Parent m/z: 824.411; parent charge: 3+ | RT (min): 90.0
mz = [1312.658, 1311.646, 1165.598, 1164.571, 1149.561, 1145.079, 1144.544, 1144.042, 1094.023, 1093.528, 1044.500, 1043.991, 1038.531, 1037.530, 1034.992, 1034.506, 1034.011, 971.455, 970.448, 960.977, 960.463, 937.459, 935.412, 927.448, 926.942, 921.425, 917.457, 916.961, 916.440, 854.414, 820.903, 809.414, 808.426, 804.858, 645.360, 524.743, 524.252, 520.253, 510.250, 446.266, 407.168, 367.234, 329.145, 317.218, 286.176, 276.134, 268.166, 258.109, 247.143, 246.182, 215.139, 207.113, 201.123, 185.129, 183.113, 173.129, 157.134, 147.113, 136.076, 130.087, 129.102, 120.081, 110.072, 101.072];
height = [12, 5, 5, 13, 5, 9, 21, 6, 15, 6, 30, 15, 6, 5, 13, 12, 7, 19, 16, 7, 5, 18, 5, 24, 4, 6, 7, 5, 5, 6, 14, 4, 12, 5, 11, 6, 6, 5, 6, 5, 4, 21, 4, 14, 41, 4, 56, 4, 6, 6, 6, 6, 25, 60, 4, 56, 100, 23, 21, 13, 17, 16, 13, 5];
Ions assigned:
a2	157.134
b2	185.129
internal TV-CO	173.129
b3-H2O	268.166
b3	286.176
y18(2+) 13C	1044.500
internal TV	201.123
y1	147.113
b4-H2O	367.234
Imm-Y	136.076
y8	937.459
y1-H2O	129.102
Imm-F	120.081
y17(2+)	970.448
y18(2+)	1043.991
y3	317.218
y18-H2O(2+)	1034.992
y10	1164.571
Imm-H	110.072
y1-NH3	130.087
y7	808.426
y6	645.360
y2	246.182
y20(2+)	1144.042
b10(2+)	524.252
y19(2+)	1093.528
y9-NH3(2+)	510.250
internal VF	247.143
internal IT	215.139
y11	1311.646
Imm-Q	101.072
y4	446.266
y16(2+)	926.942
internal FQ	276.134
internal QE	258.109
internal AQE	329.145
internal TV-H2O	183.113
Suggested sequence: AITVFSPDGHLFQVEYAQEAVK + a sodium ion in place of a proton (+21.982 Da) (site open) - 0.90

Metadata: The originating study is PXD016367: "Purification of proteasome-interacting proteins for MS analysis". Origin (species): Homo sapiens. Formaldehyde cross-linking, lysis with bortezomib, anti-FLAG agarose pull-down, 3xFLAG peptide elution, decrosslinking in LDS buffer, short SDS-PAGE, in-gel trypsin digestion, LC-MS/MS on Q Exactive. Sample details: strain: HCT116; material: cells; genotype: PSMD6-EGFP-3xFLAG knock-in (homozygous); treatment: formaldehyde cross-linking 0.2%; extract: anti-FLAG pull-down, FLAG peptide elution. The sample was digested using trypsin. Data were collected with HCD fragmentation on Q Exactive.